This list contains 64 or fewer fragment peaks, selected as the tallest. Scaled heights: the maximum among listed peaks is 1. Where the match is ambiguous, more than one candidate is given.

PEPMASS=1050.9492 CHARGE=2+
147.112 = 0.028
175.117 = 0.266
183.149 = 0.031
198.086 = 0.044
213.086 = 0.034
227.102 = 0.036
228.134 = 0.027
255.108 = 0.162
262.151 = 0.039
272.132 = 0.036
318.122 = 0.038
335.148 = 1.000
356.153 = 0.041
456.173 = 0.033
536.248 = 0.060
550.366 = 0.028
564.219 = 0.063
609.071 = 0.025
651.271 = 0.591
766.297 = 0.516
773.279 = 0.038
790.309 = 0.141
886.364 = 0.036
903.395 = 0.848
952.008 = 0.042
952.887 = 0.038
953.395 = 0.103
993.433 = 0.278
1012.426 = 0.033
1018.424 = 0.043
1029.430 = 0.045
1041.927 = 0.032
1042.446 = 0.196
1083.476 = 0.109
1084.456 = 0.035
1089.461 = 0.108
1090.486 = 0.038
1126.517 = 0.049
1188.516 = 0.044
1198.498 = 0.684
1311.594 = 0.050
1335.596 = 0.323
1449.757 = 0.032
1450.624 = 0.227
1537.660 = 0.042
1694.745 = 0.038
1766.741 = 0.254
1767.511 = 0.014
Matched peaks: y1 +R 175.117, y2 +C[Carbamidomethyl] 335.148, y4 +ND 564.219, y6 +PE 790.309, y7 +L 903.395, y8 +D 1018.424, y9 +A 1089.461, y10 +V 1188.516, y11 +F 1335.596, y12 +D 1450.624, y16^2 993.433, b2 +DR 272.132, b4 +TY 536.248, b5 +D 651.271, b6 +D 766.297, b8 +FV 1012.426, b9 +A 1083.476, b10 +D 1198.498, b11 +L 1311.594, b13 +PE 1537.660, b15 +ND 1766.741, y2-NH3 318.122, y6-NH3 773.279, y7-NH3 886.364, b2-NH3 255.108, b3-NH3 356.153, p-H2O^2 1041.927, p-NH3^2 1042.446, PE internal 227.102, PEND internal 456.173
Sequence: DRTYDDFVADLPENDC[Carbamidomethyl]R
Est. probability: 99%
Next best: n/a
Formula: C87H129N25O34S; Monoisotopic mass: 2099.8854 Da; Precursor mass error: -0.8 ppm; Share of listed intensity explained: 90%; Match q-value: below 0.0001; Source protein: ADF-H domain-containing protein (PTTT1_LOCUS20710, A0A8J9S638); Protein positions: 30-46

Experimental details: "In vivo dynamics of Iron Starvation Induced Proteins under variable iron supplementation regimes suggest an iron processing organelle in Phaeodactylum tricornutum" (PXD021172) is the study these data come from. Sample species: Phaeodactylum tricornutum. Experimental condition: material: cells. The digestion used trypsin. Mass spectrometer used: Q Exactive Plus.